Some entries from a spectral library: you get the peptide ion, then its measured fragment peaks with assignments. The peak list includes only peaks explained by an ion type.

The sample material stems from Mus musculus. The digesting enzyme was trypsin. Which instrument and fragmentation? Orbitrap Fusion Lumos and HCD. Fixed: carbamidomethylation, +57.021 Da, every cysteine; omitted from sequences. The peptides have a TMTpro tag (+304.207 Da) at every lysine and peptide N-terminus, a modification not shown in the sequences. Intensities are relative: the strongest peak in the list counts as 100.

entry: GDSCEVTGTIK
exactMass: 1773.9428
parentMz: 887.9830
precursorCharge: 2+
peakList:
  305.215: 30  # cleaved tag
  362.236: 12  # b1
  451.320: 100  # y1
  477.263: 55  # b2
  564.297: 15  # b3
  564.404: 26  # y2
  665.453: 18  # y3
  696.335: 12  # a4
  722.475: 50  # y4
  724.329: 16  # b4
  823.522: 59  # y5
  825.376: 20  # a5
  853.369: 79  # b5
  878.973: 8  # precursor-H2O^2
  922.591: 19  # y6
  924.441: 19  # a6
  952.436: 64  # b6
  1035.478: 12  # b7-H2O
  1051.630: 10  # y7
  1053.486: 32  # b7
  1092.502: 7  # b8-H2O
  1110.509: 27  # b8
  1183.559: 9  # a9
  1193.544: 19  # b9-H2O
  1211.551: 36  # b9
  1298.702: 16  # y9
  1306.630: 14  # b10-H2O
  1324.643: 18  # b10
Est. probability: 0.99

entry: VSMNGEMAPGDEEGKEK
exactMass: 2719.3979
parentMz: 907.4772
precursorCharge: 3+
peakList:
  104.053: 16  # imm M
  305.215: 91  # cleaved tag
  376.288: 37  # a1
  404.283: 100  # b1
  451.320: 34  # y1
  491.311: 57  # b2
  580.363: 24  # y2
  622.355: 29  # b3
  664.391: 27  # y6^2
  736.399: 34  # b4
  793.423: 22  # b5
  798.941: 62  # y9^2
  922.461: 87  # b6
  1053.504: 45  # b7
  1124.541: 41  # b8
  1125.538: 42  # b8 isotope
  1596.873: 51  # y9
Est. probability: 0.99

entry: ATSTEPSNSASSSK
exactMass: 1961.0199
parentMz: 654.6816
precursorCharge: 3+
peakList:
  102.055: 3  # imm E
  157.097: 3  # internal PS-CO
  159.076: 2  # internal SA
  184.071: 2  # internal SN-H2O
  185.092: 7  # internal PS
  202.082: 6  # internal SN
  281.124: 7  # internal PSN-H2O
  299.135: 10  # internal PSN
  305.214: 5  # cleaved tag
  376.251: 11  # b1
  386.166: 8  # internal PSNS
  451.320: 22  # y1
  477.298: 8  # b2
  538.352: 28  # y2
  546.321: 3  # b3-H2O
  564.332: 10  # b3
  576.299: 3  # y9-NH3^2
  607.376: 3  # y3-H2O
  625.384: 26  # y3
  637.383: 3  # a4
  647.369: 12  # b4-H2O
  665.380: 15  # b4
  694.407: 3  # y4-H2O
  712.416: 45  # y4
  766.426: 12  # y5-NH3
  776.410: 12  # b5-H2O
  783.453: 13  # y5
  794.422: 100  # b5
  870.484: 6  # y6
  960.493: 5  # b7-H2O
  978.509: 8  # b7
  1092.546: 2  # b8
Est. probability: 0.99

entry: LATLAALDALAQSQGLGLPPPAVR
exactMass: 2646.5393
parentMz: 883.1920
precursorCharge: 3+
peakList:
  175.119: 8  # y1
  273.120: 3  # internal SQG
  300.156: 10  # internal ALD
  305.215: 5  # cleaved tag
  371.193: 5  # internal AALD
  390.304: 4  # a1
  418.299: 14  # b1
  442.278: 5  # y4
  489.337: 7  # b2
  522.304: 4  # y5-NH3
  539.332: 9  # y5
  590.385: 11  # b3
  619.357: 9  # y6-NH3
  636.384: 100  # y6
  703.469: 17  # b4
  749.468: 6  # y7
  774.506: 24  # b5
  806.491: 21  # y8
  845.543: 28  # b6
  919.574: 3  # y9
  958.627: 8  # b7
  976.596: 12  # y10
  1073.654: 12  # b8
  1104.655: 4  # y11
  1144.692: 17  # b9
  1191.686: 9  # y12
  1257.779: 9  # b10
  1319.737: 3  # y13
  1328.817: 5  # b11
  1390.780: 4  # y14
Est. probability: 0.99

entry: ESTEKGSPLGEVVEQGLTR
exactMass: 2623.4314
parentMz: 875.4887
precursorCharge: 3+
peakList:
  175.119: 62  # y1
  305.214: 79  # cleaved tag
  434.257: 46  # b1
  446.270: 29  # y4
  574.331: 84  # y5
  655.366: 26  # b7-H2O^2
  664.373: 94  # b7^2
  703.370: 33  # y6
  751.381: 30  # b4
  769.443: 46  # b9^2
  802.442: 40  # y7
  869.819: 63  # precursor-NH3^3
  901.511: 46  # y8
  912.004: 68  # b12^2
  1087.578: 74  # y10
  1096.102: 27  # y18^2
  1096.600: 57  # y18^2 isotope
  1297.720: 100  # y12
  1441.760: 30  # y14
Est. probability: 0.99

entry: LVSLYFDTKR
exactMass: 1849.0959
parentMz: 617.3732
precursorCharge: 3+
peakList:
  120.081: 61  # imm F
  136.076: 38  # imm Y
  175.119: 73  # y1
  305.215: 88  # cleaved tag
  354.739: 100  # y3^2
  390.305: 24  # a1
  418.299: 95  # b1
  517.368: 46  # b2
  604.399: 37  # b3
  667.373: 22  # y8^2
  699.475: 15  # b4-H2O
  708.470: 27  # y3
  716.912: 36  # y9^2
  717.485: 41  # b4
  880.547: 21  # b5
  970.563: 22  # y5
  1133.629: 31  # y6
  1142.649: 31  # b7
  1333.748: 42  # y8
  1432.824: 26  # y9
Est. probability: 0.99